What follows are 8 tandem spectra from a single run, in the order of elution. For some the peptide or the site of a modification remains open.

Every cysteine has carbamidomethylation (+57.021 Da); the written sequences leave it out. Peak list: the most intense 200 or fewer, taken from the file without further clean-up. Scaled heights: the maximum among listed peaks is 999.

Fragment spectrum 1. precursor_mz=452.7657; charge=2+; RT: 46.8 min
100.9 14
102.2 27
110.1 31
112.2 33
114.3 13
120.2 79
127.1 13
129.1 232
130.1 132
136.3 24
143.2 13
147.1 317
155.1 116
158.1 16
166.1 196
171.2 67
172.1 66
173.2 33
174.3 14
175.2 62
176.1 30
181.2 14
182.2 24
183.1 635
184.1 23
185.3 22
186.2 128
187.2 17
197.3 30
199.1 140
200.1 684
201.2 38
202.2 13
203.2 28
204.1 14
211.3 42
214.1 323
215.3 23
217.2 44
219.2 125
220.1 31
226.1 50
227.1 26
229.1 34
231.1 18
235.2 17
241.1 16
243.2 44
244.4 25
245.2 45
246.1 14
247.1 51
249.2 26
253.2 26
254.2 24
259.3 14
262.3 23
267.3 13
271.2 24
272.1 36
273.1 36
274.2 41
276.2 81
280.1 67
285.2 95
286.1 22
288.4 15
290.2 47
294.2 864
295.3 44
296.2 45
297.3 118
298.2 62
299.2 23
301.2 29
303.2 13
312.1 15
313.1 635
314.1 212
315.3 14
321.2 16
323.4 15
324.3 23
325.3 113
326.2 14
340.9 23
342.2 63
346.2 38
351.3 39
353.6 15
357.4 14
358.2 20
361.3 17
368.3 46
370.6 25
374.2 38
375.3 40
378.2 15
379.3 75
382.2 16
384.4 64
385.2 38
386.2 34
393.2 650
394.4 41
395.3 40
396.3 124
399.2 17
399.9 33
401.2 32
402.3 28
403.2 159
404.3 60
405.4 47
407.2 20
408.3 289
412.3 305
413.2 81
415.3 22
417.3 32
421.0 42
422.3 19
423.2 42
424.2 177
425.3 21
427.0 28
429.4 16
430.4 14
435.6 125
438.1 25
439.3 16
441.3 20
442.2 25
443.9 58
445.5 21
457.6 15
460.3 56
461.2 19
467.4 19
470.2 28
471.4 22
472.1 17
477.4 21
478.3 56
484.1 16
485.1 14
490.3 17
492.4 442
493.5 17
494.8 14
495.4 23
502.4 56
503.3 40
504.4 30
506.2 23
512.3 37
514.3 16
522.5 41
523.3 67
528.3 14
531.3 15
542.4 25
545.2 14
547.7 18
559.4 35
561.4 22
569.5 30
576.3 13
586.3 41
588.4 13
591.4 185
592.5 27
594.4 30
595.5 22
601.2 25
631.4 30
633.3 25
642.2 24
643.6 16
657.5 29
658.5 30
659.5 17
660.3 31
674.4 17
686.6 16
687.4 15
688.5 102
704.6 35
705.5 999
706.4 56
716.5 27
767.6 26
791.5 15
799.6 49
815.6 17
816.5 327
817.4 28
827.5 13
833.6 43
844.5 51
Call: AQNVVVFK (prob. 99%)
Modified residues: none
Fragment assignments: 120.2 = F immonium; 129.1 = y1-H2O; 147.1 = y1; 183.1 = b2-NH3; 200.1 = b2; 276.2 = y2-H2O; 294.2 = y2; 393.2 = y3; 394.4 = y3 isotope; 396.3 = b4-NH3; 413.2 = b4; 492.4 = y4; 493.5 = y4 isotope; 512.3 = b5; 591.4 = y5; 592.5 = y5 isotope; 594.4 = b6-NH3; 688.5 = y6-NH3; 705.5 = y6; 706.4 = y6 isotope; 816.5 = y7-NH3; 817.4 = y7-NH3 isotope

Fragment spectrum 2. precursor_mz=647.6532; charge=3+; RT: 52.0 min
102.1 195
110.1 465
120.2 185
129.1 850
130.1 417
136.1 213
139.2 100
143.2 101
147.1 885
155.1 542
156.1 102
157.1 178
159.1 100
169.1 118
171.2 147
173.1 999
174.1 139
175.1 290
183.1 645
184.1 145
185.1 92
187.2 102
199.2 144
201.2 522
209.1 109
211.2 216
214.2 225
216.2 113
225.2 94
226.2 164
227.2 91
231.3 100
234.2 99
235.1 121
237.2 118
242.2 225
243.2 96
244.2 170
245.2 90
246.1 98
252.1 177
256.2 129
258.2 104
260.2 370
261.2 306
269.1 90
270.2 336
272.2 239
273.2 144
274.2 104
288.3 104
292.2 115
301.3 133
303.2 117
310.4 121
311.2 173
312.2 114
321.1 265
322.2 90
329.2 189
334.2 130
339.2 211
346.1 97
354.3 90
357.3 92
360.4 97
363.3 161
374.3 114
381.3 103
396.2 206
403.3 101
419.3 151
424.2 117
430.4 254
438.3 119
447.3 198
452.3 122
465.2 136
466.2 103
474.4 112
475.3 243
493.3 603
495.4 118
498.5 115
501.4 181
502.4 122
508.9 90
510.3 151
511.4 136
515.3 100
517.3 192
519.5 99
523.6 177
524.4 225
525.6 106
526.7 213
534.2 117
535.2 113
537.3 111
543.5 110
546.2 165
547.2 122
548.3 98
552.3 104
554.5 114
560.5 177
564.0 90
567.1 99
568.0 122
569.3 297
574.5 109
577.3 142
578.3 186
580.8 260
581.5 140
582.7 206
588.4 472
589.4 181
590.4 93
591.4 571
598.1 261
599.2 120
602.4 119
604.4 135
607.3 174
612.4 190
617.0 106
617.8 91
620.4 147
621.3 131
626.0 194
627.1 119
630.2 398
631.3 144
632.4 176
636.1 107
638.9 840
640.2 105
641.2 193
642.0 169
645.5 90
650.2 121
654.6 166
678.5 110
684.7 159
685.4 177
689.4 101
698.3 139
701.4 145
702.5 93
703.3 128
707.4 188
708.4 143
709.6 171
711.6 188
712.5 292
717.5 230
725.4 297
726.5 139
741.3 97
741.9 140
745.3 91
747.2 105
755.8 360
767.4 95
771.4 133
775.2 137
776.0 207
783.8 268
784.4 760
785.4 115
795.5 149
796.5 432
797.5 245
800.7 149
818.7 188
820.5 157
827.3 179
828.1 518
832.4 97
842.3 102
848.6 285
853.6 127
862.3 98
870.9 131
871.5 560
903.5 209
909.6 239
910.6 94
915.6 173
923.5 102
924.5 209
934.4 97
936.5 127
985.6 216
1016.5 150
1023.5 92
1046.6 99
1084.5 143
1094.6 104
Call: EASSGSFDNHLAHSAGLIK (prob. 99%)
Modified residues: none
Fragment assignments: 102.1 = a1; 110.1 = H immonium; 120.2 = F immonium; 129.1 = y1-H2O; 147.1 = y1; 173.1 = a2; 183.1 = b2-H2O; 201.2 = b2; 260.2 = y2; 270.2 = b3-H2O; 430.4 = y4; 501.4 = y5; 588.4 = y6; 589.4 = y6 isotope; 725.4 = y7; 726.5 = y7 isotope; 755.8 = y14 2+; 796.5 = y8; 797.5 = y8 isotope; 909.6 = y9; 910.6 = y9 isotope; 1046.6 = y10

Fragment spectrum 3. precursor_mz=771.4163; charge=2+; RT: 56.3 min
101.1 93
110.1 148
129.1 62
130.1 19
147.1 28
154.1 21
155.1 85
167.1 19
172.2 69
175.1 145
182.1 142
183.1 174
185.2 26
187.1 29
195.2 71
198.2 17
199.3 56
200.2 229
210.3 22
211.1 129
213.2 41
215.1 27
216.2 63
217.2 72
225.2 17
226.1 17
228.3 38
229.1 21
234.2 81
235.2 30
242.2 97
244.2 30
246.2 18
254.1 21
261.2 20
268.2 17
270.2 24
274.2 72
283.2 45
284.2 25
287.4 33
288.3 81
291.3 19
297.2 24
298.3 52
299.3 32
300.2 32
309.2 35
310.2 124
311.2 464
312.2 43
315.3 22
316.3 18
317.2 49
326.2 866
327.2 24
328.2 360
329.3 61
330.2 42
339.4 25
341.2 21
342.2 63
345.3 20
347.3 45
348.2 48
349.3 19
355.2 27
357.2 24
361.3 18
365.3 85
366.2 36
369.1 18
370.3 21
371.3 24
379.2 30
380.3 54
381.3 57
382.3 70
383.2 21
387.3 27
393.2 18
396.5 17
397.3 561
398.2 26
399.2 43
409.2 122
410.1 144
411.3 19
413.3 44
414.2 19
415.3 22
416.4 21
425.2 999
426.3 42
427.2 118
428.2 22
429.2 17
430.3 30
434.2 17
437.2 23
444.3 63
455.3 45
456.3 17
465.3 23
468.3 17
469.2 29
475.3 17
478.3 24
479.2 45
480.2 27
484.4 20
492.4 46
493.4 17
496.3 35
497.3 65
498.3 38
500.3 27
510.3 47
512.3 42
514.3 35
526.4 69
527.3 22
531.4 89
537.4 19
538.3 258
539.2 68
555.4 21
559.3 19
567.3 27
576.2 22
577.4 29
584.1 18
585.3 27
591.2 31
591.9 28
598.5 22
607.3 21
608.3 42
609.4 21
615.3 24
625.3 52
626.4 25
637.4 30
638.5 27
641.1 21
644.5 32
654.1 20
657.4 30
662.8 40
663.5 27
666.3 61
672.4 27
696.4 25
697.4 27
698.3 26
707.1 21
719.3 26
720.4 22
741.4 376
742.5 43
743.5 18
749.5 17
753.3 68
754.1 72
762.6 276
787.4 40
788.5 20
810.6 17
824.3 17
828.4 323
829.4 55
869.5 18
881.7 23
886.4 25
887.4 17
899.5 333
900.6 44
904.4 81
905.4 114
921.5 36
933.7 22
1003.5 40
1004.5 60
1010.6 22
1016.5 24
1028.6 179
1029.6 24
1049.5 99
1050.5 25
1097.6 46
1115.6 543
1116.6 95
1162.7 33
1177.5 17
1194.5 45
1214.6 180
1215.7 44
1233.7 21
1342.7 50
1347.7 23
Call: QAQVSEASPISGIVR (prob. 99%)
Modified residues: none
Fragment assignments: 101.1 = a1; 172.2 = a2; 175.1 = y1; 182.1 = b2-H2O; 183.1 = b2-NH3; 200.2 = b2; 274.2 = y2; 300.2 = a3; 310.2 = b3-H2O; 311.2 = b3-NH3; 328.2 = b3; 370.3 = y3-NH3; 387.3 = y3; 399.2 = a4; 409.2 = b4-H2O; 410.1 = b4-NH3; 411.3 = b4-NH3 isotope; 427.2 = b4; 428.2 = b4 isotope; 444.3 = y4; 496.3 = b5-H2O; 497.3 = b5-NH3; 531.4 = y5; 625.3 = b6-H2O; 644.5 = y6; 696.4 = b7-H2O; 741.4 = y7; 742.5 = y7 isotope; 762.6 = precursor-H2O 2+; 828.4 = y8; 829.4 = y8 isotope; 899.5 = y9; 900.6 = y9 isotope; 1010.6 = y10-H2O; 1028.6 = y10; 1029.6 = y10 isotope; 1097.6 = y11-H2O; 1115.6 = y11; 1116.6 = y11 isotope; 1214.6 = y12; 1215.7 = y12 isotope; 1342.7 = y13

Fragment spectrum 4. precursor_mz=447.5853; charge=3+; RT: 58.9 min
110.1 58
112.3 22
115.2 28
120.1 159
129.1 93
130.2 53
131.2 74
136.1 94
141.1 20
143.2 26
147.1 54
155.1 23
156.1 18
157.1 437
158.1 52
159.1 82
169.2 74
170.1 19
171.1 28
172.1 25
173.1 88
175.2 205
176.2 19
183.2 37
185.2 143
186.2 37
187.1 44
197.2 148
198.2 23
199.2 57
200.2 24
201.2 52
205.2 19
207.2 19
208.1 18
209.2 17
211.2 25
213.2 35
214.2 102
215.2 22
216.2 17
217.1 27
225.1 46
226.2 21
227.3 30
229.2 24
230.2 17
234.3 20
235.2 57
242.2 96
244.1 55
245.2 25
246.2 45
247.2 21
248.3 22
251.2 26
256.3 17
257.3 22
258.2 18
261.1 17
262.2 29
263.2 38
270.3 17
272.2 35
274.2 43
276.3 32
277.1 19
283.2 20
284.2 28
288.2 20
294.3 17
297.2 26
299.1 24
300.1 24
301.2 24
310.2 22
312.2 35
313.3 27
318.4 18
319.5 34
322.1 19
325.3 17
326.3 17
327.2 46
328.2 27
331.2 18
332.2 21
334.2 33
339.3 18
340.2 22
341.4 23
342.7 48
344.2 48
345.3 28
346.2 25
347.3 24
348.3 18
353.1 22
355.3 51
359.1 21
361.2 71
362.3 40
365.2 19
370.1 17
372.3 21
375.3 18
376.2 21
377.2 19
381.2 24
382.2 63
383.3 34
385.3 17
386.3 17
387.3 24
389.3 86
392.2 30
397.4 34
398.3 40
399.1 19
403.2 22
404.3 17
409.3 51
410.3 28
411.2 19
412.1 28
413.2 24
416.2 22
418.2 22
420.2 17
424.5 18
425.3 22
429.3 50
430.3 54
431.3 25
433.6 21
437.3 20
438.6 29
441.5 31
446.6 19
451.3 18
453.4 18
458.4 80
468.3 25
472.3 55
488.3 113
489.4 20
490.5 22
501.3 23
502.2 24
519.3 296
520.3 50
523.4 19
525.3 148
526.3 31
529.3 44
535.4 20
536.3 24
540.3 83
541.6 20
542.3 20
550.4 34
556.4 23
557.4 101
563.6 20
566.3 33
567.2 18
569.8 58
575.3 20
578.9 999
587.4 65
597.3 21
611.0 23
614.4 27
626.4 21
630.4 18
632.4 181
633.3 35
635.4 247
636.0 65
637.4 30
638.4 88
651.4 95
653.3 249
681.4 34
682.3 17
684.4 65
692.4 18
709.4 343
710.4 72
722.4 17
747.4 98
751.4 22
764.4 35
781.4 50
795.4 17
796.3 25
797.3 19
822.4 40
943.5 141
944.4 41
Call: ALGRPVDIASWR (prob. 99%)
Modified residues: none
Fragment assignments: 157.1 = a2 or y1-H2O; 159.1 = W immonium; 175.2 = y1; 185.2 = b2; 214.2 = a3; 242.2 = b3; 361.2 = y2; 398.3 = b4; 519.3 = y4; 520.3 = y4 isotope; 578.9 = y10 2+; 632.4 = y5; 633.3 = y5 isotope; 635.4 = y11 2+; 709.4 = b7; 710.4 = b7 isotope; 747.4 = y6; 822.4 = b8; 943.5 = y8; 944.4 = y8 isotope

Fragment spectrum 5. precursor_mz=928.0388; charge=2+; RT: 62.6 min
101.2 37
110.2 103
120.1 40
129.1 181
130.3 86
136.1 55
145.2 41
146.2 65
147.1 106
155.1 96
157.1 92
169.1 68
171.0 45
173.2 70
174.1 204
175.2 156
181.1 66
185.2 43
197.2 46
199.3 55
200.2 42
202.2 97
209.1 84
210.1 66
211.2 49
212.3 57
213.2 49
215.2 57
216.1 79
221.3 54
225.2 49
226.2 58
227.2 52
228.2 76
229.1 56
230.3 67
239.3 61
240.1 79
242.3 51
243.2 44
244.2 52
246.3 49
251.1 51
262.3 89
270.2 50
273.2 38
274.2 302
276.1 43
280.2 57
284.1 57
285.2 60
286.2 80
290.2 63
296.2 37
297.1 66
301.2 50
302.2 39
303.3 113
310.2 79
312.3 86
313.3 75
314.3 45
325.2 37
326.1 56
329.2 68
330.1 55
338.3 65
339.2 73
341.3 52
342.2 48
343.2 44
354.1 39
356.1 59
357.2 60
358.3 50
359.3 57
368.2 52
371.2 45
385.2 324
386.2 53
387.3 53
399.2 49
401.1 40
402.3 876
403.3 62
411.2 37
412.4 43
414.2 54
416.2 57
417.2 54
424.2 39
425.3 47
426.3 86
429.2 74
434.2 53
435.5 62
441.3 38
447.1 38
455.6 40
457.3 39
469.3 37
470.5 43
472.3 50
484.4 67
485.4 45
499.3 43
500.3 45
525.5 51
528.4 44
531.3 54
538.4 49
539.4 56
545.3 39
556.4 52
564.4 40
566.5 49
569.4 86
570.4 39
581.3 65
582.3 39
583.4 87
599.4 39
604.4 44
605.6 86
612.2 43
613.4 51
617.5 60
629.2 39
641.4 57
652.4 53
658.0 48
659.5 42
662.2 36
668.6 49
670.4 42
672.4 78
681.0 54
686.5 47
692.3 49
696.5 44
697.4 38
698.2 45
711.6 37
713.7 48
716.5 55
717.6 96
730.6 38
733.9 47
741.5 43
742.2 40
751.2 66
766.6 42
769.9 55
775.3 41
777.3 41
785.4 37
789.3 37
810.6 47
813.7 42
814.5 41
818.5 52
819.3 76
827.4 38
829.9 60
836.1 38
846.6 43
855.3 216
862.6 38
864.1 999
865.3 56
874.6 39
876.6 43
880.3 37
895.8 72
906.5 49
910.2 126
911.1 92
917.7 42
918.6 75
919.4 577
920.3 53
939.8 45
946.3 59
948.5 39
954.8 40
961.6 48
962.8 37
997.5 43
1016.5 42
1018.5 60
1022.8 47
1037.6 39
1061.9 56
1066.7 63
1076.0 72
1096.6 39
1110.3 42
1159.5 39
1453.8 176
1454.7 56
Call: RIDVVINQVTISDVRK (prob. 99%)
Modified residues: none
Fragment assignments: 129.1 = a1 or y1-H2O; 147.1 = y1; 242.3 = a2; 270.2 = b2; 286.2 = y2-NH3; 303.3 = y2; 357.2 = a3; 368.2 = b3-NH3; 385.2 = b3; 386.2 = b3 isotope; 402.3 = y3; 403.3 = y3 isotope; 484.4 = b4; 499.3 = y4-H2O; 500.3 = y4-NH3; 583.4 = b5; 604.4 = y5; 696.5 = b6; 717.6 = y6; 810.6 = b7; 818.5 = y7; 855.3 = b15 2+; 919.4 = precursor-H2O 2+; 1037.6 = b9; 1453.8 = b13; 1454.7 = b13 isotope

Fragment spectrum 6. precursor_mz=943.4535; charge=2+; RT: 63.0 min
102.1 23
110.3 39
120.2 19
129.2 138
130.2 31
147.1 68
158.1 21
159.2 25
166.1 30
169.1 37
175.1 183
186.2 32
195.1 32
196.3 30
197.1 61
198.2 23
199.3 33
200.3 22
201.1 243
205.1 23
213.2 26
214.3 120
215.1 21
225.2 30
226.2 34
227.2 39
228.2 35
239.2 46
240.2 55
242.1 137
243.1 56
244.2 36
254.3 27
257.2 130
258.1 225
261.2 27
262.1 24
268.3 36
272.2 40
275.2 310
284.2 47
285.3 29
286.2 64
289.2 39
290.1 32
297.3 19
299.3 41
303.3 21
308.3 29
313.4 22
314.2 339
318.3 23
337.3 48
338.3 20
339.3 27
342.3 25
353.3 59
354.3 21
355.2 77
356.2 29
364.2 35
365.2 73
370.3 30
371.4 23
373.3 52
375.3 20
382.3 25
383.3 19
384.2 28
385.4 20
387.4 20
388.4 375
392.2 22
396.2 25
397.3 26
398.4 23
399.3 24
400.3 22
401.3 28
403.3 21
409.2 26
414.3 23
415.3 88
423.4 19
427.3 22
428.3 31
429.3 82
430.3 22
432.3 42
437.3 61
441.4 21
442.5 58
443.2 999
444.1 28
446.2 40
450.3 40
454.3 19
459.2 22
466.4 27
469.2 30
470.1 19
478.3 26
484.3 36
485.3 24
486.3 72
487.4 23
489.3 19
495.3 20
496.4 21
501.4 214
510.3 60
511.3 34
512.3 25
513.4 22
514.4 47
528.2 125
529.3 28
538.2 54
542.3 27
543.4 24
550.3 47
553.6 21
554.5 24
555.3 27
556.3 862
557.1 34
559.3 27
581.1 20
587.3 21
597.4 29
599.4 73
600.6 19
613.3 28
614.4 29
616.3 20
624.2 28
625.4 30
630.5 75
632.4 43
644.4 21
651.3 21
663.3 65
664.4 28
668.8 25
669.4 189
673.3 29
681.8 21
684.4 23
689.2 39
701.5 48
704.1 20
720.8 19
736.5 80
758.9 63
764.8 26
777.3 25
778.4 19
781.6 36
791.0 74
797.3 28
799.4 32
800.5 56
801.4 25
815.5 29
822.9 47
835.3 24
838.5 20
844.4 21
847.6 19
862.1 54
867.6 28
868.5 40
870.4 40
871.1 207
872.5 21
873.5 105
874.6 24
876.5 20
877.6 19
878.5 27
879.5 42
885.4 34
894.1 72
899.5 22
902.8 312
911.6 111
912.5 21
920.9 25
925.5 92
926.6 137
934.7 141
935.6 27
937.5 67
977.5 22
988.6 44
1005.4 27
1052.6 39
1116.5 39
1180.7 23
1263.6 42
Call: QIGM[+15.9949]IFQDHHLLM[+15.9949]DR (prob. 90%)
Modified residues: oxidation on M4 and oxidation on M13
Fragment assignments: 175.1 = y1; 214.3 = a2; 225.2 = b2-NH3; 242.1 = b2; 429.3 = b4-NH3; 430.3 = b4-NH3 isotope; 437.3 = y3; 446.2 = b4; 542.3 = b5-NH3; 550.3 = y4; 559.3 = b5; 663.3 = y5; 800.5 = y6; 801.4 = y6 isotope; 934.7 = precursor-H2O 2+; 937.5 = y7; 1052.6 = y8

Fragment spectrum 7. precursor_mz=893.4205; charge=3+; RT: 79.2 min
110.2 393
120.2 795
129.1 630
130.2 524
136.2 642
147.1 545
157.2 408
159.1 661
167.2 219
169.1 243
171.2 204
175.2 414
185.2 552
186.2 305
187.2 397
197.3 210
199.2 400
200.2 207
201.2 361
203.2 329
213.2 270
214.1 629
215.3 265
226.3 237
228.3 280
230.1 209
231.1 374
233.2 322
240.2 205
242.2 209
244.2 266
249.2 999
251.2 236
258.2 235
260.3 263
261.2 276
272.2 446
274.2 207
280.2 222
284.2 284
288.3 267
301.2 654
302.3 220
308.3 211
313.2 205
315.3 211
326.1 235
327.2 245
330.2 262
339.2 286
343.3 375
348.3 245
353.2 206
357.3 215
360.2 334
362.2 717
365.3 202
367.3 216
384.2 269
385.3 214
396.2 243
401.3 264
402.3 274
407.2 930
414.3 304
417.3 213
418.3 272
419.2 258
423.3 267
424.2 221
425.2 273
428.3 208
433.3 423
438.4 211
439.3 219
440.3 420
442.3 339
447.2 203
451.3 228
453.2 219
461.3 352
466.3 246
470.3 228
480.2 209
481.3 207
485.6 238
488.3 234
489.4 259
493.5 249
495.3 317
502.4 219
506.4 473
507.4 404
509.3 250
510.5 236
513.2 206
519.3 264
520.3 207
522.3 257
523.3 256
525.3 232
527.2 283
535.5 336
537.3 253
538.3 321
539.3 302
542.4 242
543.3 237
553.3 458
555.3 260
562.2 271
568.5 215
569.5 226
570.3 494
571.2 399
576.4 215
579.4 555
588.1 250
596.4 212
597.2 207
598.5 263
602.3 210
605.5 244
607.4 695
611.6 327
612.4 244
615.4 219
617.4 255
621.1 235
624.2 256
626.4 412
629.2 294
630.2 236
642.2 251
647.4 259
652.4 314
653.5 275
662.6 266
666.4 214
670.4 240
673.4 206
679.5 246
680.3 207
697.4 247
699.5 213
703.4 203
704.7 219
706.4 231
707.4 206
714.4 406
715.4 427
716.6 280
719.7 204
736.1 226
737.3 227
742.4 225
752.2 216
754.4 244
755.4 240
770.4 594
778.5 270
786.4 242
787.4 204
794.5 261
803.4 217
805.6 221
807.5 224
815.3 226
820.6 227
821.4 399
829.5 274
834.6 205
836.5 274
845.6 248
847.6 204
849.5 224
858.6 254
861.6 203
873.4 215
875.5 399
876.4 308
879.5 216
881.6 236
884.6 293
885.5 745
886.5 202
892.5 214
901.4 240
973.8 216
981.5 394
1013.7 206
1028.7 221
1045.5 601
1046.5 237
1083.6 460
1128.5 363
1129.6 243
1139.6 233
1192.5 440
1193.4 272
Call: TM[+15.9949]LVSTHNLGSVTEFCDYTVM[+15.9949]IK (prob. 99%)
Modified residues: oxidation on M2 and oxidation on M21
Fragment assignments: 110.2 = H immonium; 120.2 = F immonium; 129.1 = y1-H2O; 136.2 = Y immonium; 147.1 = y1; 249.2 = b2; 260.3 = y2; 362.2 = b3; 407.2 = y3; 461.3 = b4; 506.4 = y4; 579.4 = b11 2+; 607.4 = y5; 679.5 = b13 2+; 770.4 = y6; 786.4 = b7; 885.5 = y7; 886.5 = y7 isotope; 1045.5 = y8; 1046.5 = y8 isotope; 1192.5 = y9; 1193.4 = y9 isotope

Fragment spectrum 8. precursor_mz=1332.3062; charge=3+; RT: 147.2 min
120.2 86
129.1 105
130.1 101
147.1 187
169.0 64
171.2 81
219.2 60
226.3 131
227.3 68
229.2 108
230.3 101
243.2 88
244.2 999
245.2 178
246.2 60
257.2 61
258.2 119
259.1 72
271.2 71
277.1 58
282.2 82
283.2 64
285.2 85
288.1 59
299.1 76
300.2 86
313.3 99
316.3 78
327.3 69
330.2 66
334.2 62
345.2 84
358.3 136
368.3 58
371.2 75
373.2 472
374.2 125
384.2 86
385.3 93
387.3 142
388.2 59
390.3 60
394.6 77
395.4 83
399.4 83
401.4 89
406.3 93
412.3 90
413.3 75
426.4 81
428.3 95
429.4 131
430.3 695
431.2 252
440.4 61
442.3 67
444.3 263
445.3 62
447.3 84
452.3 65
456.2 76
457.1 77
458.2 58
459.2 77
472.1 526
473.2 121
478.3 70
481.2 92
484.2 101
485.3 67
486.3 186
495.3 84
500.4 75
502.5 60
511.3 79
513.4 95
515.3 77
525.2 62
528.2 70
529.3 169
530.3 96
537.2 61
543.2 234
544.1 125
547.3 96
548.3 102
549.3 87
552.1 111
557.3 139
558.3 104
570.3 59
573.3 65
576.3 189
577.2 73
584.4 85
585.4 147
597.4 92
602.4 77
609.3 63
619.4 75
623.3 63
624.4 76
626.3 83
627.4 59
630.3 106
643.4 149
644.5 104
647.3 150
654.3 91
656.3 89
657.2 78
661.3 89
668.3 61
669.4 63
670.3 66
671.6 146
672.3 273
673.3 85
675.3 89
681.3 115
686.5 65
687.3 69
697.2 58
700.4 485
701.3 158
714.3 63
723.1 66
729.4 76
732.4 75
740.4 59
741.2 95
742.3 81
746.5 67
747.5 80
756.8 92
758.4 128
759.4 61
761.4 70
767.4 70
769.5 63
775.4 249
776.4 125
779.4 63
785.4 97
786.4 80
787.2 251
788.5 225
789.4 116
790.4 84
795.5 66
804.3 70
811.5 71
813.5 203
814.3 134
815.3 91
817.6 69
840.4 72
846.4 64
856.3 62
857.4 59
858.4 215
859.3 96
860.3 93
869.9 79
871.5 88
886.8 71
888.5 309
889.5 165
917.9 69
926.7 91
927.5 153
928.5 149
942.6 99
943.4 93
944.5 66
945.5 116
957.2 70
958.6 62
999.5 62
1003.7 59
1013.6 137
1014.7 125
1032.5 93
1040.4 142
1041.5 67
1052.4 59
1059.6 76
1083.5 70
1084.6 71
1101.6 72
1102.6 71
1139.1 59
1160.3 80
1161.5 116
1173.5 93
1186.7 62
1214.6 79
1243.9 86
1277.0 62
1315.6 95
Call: VEEFAAQLGSSIVLPCDVAEDASIDAM[+15.9949]FAELGNVWPK (prob. 55%); VEEFAAQLGSSIVLPCDVAEDASIDSMFAELGNVWPK (prob. 45%)
Fragment assignments for the first candidate: 120.2 = F immonium; 129.1 = y1-H2O; 147.1 = y1; 229.2 = b2; 244.2 = y2; 430.3 = y3; 431.2 = y3 isotope; 472.1 = y8 2+; 529.3 = y4; 548.3 = a5; 576.3 = b5; 577.2 = b5 isotope; 643.4 = y5; 647.3 = b6; 700.4 = y6; 701.3 = y6 isotope; 758.4 = b7-NH3; 759.4 = b7-NH3 isotope; 775.4 = b7; 776.4 = b7 isotope; 813.5 = y7; 814.3 = y7 isotope; 871.5 = b8-NH3; 888.5 = b8; 889.5 = b8 isotope; 927.5 = b9-H2O; 942.6 = y8; 945.5 = b9; 1013.6 = y9; 1032.5 = b10; 1040.4 = y19 2+; 1101.6 = b11-H2O; 1214.6 = b12-H2O

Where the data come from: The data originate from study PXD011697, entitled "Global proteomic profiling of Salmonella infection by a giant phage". Experimental condition: organism: Salmonella enterica serovar Typhimurium; material: cells; medium: M9CA medium with glucose. Enzyme used for proteolysis: trypsin. For these measurements the instrument was Orbitrap Fusion Lumos. The fragment scans are low resolution (about ±0.5 m/z).